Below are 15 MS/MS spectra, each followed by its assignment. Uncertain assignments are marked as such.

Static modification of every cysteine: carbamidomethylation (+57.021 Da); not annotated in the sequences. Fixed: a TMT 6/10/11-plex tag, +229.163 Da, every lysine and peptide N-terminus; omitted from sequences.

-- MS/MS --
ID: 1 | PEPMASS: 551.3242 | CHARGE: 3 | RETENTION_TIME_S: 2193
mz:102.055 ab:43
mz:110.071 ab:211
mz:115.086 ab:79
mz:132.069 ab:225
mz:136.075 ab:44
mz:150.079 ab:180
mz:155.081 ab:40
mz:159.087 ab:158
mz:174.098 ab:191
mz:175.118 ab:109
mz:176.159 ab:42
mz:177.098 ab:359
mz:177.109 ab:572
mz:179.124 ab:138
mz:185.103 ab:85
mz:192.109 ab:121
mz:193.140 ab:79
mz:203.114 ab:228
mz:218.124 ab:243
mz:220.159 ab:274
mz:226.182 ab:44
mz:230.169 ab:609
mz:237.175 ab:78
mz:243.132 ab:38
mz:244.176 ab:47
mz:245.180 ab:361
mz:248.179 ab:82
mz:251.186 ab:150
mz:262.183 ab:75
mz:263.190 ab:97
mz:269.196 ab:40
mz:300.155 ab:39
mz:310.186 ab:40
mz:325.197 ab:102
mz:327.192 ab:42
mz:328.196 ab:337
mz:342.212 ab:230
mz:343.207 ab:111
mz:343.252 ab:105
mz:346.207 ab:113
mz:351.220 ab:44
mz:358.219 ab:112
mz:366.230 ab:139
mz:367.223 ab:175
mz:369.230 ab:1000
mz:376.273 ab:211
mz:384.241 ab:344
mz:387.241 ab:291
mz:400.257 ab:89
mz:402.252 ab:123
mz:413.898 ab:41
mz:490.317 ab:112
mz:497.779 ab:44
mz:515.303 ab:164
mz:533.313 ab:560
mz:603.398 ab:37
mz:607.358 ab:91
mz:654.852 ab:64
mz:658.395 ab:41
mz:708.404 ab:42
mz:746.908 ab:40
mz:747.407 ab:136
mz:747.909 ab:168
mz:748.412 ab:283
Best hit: no reliable match

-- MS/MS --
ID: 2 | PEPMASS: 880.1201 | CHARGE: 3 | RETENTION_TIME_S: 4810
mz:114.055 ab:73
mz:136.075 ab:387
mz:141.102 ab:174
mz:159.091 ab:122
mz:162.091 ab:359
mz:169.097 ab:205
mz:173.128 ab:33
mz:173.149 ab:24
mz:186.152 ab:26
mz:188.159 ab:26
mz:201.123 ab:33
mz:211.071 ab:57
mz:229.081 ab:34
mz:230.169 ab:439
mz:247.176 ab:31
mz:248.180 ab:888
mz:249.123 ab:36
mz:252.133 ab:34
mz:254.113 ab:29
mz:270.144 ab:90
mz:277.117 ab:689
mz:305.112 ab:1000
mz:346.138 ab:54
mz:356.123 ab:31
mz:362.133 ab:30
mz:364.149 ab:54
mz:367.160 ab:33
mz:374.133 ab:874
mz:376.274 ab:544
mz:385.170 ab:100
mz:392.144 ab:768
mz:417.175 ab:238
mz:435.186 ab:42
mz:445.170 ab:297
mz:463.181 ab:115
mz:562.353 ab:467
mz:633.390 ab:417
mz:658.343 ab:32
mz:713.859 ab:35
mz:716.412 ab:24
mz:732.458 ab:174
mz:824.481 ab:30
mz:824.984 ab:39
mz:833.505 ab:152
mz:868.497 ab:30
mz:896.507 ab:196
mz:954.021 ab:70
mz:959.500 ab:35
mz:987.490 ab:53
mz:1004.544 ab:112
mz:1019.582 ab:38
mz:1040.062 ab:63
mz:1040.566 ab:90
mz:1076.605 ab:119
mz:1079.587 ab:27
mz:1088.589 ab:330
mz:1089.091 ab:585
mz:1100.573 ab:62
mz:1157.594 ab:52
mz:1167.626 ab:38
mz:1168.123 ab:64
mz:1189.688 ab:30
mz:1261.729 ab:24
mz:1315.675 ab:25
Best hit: unassigned

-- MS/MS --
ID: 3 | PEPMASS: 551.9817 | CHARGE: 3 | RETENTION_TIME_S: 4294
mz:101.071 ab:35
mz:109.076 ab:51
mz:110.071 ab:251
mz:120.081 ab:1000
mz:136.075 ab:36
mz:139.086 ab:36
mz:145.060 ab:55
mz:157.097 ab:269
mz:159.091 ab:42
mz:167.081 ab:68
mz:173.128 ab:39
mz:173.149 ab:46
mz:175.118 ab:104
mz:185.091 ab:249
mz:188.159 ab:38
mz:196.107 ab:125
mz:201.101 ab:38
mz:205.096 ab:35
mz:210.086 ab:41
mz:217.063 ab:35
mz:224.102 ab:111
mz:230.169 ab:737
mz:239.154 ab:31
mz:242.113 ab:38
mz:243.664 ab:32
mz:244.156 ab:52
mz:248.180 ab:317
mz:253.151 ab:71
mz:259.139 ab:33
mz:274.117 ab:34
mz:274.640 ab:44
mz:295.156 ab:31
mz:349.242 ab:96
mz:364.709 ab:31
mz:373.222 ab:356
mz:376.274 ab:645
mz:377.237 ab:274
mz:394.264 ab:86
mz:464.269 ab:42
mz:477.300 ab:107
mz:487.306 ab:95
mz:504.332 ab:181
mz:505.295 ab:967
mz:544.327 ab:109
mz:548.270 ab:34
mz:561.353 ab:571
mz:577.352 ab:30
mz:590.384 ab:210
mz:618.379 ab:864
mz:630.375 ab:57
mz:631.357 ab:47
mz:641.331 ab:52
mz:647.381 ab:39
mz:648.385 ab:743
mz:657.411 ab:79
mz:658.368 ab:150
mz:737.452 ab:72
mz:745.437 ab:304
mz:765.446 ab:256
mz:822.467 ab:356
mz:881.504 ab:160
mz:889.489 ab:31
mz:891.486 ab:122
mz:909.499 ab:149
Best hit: no peptide assigned

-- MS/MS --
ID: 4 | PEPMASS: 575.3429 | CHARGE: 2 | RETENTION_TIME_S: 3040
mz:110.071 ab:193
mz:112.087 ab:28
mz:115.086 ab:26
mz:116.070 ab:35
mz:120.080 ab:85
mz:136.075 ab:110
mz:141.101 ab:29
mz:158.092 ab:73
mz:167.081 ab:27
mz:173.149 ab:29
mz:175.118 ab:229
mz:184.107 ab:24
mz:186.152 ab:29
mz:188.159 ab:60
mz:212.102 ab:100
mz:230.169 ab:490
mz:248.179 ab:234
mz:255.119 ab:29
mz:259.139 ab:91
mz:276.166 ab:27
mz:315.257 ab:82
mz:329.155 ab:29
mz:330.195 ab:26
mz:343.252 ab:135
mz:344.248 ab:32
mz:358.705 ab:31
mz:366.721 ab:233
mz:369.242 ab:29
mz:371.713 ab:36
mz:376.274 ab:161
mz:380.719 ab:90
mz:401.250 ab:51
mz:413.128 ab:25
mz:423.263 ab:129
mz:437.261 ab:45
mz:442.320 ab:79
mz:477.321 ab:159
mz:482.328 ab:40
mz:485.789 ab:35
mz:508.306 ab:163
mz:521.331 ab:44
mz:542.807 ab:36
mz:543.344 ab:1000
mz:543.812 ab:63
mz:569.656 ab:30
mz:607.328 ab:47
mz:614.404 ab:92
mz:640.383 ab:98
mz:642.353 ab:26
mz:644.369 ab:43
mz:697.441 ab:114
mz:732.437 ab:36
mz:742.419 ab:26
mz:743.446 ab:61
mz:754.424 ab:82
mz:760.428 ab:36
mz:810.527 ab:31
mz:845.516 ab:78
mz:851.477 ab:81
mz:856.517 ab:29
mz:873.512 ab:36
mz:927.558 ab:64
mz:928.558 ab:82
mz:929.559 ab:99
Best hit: LVTAM[Oxidation]LTR - 0.90
Bonds covered: 5 of 7
Annotation:
543.34	precursor-CH4SO^2+
230.17	intact tag
175.12	y1
343.25	b1
697.44	b5-CH4SO
614.40	b4
259.14	y2-NH3
315.26	a1
442.32	b2
158.09	y1-NH3
644.37	y6-CH4SO
810.53	b6-CH4SO
856.52	b6-H2O
112.09	imm R-NH3
276.17	y2

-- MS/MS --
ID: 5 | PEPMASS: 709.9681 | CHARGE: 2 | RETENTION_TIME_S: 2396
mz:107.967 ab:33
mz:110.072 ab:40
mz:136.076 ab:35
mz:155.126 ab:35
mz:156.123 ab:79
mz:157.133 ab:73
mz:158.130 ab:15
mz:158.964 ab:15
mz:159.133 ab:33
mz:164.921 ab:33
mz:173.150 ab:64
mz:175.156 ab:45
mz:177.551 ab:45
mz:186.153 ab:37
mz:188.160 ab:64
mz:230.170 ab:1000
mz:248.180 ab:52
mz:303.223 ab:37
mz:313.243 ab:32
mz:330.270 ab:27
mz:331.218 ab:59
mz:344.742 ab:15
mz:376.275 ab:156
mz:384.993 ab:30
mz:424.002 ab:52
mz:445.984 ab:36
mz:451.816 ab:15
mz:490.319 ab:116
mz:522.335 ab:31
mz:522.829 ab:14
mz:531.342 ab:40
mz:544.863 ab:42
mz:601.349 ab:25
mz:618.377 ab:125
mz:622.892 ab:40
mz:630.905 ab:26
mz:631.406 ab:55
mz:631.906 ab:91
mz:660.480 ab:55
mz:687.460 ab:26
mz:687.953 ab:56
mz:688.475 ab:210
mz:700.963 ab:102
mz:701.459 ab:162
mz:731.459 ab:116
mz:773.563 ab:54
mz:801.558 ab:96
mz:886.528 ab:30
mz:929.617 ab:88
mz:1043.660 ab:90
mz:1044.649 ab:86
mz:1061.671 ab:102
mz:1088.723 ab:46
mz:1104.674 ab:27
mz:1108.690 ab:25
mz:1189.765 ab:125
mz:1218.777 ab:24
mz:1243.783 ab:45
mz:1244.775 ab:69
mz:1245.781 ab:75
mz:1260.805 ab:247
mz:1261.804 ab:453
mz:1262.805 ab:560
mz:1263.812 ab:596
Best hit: unassigned

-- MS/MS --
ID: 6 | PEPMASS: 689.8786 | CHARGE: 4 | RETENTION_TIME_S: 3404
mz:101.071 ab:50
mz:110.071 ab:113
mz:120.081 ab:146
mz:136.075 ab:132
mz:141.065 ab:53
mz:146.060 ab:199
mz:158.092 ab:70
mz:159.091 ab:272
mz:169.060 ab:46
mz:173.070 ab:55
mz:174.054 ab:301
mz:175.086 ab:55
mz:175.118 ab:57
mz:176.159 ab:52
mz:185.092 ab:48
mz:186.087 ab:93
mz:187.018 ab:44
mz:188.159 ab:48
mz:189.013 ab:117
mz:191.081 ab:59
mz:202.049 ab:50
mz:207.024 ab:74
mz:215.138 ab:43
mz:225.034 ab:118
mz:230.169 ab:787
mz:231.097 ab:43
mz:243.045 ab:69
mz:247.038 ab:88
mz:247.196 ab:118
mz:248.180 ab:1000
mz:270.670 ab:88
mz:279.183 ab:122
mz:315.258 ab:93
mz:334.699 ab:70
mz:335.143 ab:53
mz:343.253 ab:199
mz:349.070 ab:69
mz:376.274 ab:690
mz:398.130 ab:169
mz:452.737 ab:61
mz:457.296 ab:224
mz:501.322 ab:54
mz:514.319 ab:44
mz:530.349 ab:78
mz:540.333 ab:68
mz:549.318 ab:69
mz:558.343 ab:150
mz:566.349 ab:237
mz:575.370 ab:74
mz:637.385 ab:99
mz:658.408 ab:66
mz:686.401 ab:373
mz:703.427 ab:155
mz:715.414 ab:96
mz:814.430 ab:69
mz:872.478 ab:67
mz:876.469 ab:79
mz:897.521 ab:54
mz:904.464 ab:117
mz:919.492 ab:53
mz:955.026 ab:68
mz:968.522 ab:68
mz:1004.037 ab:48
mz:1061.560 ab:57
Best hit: no confident match

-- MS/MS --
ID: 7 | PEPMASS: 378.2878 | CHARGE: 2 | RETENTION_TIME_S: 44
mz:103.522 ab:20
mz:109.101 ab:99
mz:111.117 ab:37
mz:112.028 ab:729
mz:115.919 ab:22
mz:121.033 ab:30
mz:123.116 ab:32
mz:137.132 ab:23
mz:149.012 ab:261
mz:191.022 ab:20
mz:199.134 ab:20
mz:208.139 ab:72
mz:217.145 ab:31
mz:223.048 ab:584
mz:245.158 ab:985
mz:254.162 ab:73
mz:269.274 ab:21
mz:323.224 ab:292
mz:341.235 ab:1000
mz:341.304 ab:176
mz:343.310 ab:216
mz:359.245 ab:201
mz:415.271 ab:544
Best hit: no peptide assigned

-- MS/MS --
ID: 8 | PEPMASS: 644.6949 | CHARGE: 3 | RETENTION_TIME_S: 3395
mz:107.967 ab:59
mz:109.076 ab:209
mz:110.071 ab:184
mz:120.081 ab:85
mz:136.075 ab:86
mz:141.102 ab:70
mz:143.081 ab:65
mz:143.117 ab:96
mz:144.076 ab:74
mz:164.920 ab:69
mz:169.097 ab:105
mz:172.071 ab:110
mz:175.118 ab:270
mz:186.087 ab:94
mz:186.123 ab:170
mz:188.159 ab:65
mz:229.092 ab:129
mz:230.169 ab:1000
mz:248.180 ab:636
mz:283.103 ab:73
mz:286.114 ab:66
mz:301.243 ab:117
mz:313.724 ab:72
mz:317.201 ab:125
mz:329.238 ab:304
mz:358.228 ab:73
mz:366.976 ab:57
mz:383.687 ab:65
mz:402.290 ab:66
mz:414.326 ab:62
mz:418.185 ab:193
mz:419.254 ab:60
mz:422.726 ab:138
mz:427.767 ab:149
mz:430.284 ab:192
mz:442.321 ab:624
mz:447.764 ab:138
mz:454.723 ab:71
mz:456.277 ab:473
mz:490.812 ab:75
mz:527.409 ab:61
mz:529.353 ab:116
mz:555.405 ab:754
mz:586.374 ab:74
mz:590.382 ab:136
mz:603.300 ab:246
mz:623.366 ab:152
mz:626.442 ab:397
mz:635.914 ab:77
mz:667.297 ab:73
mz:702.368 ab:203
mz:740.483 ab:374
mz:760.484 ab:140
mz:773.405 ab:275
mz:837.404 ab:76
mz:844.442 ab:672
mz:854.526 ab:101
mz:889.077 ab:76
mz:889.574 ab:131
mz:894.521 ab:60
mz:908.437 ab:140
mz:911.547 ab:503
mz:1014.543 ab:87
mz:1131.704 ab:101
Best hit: no peptide assigned

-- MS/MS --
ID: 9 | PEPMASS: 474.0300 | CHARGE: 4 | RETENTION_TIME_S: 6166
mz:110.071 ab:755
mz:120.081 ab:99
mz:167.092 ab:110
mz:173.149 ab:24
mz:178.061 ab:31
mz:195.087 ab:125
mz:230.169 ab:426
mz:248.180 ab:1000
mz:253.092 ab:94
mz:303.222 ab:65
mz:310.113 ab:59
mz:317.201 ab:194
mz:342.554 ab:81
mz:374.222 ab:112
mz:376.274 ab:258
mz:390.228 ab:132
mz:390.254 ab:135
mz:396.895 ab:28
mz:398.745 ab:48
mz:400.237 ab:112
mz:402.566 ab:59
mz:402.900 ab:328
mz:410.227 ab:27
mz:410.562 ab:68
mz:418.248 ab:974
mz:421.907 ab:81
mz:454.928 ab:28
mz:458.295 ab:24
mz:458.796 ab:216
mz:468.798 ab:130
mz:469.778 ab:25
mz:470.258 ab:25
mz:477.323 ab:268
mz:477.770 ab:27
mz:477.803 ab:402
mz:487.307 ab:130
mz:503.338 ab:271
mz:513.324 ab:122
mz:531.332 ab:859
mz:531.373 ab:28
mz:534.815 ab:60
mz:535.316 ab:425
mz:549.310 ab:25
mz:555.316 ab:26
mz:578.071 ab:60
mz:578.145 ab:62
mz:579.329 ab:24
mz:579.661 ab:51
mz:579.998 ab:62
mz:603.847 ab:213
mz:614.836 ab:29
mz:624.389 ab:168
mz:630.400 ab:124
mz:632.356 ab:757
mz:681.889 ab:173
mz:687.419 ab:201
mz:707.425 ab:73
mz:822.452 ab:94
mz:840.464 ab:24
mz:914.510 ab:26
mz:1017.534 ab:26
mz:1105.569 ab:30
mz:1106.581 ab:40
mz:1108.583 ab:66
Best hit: no confident match

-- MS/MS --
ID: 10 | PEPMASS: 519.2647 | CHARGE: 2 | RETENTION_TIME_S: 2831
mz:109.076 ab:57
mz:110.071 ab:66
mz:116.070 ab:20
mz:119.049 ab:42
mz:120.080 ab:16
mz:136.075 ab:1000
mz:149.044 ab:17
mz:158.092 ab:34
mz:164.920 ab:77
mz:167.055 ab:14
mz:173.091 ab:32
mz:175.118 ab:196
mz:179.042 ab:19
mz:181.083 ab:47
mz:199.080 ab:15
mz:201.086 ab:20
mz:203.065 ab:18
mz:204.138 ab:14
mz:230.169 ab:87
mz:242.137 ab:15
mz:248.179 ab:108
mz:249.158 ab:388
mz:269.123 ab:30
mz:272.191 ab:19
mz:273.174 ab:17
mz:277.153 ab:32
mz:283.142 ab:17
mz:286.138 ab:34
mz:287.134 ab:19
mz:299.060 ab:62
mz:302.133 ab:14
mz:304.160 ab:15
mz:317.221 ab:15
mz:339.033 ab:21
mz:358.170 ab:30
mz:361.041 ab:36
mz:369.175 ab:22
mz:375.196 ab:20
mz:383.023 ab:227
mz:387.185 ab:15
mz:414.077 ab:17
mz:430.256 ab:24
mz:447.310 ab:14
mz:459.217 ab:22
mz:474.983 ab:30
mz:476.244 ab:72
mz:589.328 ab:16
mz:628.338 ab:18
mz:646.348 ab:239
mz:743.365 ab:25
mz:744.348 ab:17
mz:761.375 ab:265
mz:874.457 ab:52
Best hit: none found

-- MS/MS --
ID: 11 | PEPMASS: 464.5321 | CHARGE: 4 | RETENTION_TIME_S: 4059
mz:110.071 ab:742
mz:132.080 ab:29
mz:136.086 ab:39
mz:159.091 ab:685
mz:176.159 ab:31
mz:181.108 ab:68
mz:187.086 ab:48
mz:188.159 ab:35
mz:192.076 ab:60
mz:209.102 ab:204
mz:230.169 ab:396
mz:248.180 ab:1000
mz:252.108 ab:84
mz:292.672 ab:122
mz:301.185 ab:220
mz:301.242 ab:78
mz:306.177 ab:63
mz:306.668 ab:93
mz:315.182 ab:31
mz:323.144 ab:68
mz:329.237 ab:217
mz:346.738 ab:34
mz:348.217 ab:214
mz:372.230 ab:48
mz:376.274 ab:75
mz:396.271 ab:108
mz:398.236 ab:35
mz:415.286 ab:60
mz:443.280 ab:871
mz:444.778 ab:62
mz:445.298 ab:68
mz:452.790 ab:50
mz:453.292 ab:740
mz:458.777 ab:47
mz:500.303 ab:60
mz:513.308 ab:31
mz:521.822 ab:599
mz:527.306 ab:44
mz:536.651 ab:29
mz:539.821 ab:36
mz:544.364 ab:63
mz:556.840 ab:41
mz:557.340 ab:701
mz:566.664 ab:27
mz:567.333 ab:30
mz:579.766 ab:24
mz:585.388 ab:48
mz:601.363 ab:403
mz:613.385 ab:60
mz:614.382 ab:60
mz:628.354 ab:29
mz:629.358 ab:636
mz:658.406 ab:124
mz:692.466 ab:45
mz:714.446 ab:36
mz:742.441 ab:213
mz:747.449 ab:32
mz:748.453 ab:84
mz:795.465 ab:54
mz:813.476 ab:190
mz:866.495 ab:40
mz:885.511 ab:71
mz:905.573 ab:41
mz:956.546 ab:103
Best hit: no peptide assigned

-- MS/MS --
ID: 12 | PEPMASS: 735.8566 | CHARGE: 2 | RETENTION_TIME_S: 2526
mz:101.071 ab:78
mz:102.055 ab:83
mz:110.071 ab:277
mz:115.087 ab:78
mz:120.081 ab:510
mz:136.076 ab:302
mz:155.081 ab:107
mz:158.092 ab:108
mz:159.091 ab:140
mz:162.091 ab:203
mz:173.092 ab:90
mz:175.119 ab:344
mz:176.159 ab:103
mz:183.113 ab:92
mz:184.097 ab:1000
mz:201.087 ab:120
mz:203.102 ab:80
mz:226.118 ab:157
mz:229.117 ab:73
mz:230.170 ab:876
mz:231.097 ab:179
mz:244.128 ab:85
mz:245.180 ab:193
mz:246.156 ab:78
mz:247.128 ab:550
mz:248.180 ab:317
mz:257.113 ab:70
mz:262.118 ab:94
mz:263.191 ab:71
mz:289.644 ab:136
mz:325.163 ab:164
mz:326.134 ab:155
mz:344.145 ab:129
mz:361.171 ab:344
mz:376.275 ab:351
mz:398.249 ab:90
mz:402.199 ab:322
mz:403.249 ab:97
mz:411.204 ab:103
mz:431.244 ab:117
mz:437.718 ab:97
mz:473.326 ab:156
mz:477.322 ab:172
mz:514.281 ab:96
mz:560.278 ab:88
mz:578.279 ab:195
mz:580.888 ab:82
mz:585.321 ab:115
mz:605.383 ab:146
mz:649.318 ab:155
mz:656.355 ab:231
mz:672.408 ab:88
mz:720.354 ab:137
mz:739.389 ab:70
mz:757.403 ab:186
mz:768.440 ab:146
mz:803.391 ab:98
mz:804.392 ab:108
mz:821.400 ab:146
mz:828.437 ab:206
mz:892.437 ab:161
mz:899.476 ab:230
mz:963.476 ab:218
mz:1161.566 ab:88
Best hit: unidentified

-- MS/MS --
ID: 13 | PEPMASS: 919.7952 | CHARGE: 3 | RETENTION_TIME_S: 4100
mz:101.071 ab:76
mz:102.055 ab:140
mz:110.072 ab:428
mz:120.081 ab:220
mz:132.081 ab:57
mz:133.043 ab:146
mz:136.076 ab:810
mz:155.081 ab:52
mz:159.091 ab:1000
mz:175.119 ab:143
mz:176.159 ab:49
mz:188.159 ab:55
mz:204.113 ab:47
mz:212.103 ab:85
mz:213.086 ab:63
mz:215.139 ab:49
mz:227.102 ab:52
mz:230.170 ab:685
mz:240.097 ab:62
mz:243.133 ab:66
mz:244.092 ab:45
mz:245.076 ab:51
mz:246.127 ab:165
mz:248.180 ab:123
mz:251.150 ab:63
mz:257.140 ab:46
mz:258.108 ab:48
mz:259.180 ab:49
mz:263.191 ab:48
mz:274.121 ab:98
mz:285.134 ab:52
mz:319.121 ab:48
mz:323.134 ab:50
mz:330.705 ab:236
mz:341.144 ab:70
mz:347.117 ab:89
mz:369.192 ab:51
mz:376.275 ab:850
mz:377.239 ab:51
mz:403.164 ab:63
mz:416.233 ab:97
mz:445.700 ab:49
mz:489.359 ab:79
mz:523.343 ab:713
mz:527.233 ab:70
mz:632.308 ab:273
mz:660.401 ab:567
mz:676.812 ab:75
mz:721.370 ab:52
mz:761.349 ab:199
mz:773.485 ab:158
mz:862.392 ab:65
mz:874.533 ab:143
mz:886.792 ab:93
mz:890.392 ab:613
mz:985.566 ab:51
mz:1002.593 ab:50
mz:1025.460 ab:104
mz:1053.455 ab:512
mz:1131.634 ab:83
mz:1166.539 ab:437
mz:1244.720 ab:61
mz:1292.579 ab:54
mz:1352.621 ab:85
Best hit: no reliable match

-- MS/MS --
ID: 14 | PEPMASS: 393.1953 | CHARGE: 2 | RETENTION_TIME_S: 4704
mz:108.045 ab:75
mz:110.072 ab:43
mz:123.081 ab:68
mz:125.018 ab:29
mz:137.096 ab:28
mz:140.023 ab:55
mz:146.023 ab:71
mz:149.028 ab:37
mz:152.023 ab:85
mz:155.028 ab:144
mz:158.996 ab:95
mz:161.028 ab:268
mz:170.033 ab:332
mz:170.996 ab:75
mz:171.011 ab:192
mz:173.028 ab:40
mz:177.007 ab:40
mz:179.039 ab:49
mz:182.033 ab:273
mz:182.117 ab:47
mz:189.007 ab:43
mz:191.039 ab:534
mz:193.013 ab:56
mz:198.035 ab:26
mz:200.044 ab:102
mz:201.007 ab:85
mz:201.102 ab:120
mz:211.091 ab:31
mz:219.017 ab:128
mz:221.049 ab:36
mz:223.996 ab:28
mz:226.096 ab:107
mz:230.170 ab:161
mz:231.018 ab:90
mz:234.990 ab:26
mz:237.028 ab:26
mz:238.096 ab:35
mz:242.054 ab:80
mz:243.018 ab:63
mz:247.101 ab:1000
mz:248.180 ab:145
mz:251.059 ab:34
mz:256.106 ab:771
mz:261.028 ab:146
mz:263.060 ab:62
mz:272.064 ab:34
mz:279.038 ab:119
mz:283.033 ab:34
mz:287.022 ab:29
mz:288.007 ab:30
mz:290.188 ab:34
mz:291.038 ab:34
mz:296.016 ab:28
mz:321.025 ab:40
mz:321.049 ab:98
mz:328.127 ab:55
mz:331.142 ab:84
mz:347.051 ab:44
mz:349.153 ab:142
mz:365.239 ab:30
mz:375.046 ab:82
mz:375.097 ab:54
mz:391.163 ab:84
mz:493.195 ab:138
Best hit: none found

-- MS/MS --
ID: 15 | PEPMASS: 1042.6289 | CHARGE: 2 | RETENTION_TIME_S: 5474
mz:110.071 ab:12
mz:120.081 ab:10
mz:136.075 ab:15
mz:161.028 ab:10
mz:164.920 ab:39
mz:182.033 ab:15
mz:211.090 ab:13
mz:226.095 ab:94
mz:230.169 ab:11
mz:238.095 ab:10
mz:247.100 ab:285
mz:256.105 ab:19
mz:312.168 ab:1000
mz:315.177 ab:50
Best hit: unidentified

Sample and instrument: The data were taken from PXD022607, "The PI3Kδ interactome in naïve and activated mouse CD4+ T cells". The sample was obtained from Mus musculus. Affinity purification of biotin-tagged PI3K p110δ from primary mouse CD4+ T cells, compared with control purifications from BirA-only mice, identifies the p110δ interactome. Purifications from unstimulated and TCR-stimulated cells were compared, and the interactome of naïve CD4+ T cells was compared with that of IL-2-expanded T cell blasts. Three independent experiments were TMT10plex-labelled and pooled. Peptides were generated by digestion with trypsin. Acquisition details: instrument Q Exactive Plus, fragmentation HCD.